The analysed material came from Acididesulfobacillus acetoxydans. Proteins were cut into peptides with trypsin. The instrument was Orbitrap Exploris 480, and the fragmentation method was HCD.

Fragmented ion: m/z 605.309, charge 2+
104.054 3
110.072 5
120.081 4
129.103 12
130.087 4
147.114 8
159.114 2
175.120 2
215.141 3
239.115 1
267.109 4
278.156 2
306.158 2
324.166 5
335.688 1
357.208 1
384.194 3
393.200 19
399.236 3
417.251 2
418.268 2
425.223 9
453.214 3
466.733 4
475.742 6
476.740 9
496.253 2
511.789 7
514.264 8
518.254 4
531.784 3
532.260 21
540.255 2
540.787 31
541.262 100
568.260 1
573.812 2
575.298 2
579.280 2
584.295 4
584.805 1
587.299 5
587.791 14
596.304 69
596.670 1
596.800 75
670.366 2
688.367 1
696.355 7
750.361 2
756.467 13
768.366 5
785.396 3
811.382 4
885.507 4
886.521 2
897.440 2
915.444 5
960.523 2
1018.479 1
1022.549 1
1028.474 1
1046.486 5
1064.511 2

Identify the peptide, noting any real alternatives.
ELRDRDFMK, probability 99%

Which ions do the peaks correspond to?
mz,ion
104.054,imm(M)
120.081,imm(F)
129.103,y1-H2O
130.087,y1-NH3
147.114,y1
215.141,a2
278.156,y2
335.688,b5^2+
384.194,b6-H2O^2+
393.200,b6^2+
399.236,b3
425.223,y3
466.733,b7^2+
496.253,b4-H2O
514.264,b4
531.784,y8-H2O^2+
532.260,b8^2+
540.255,y4
540.787,y8^2+
596.304,p-H2O^2+
596.800,p-NH3^2+
670.366,b5
696.355,y5
768.366,b6-NH3
785.396,b6
811.382,y6
915.444,b7-NH3
1046.486,b8-NH3
Probably co-isolated: SVHEPLQTGLK (2+, m/z 604.84): b3 324.166, y4 418.268, b4 453.214, y7 756.467, y8 885.507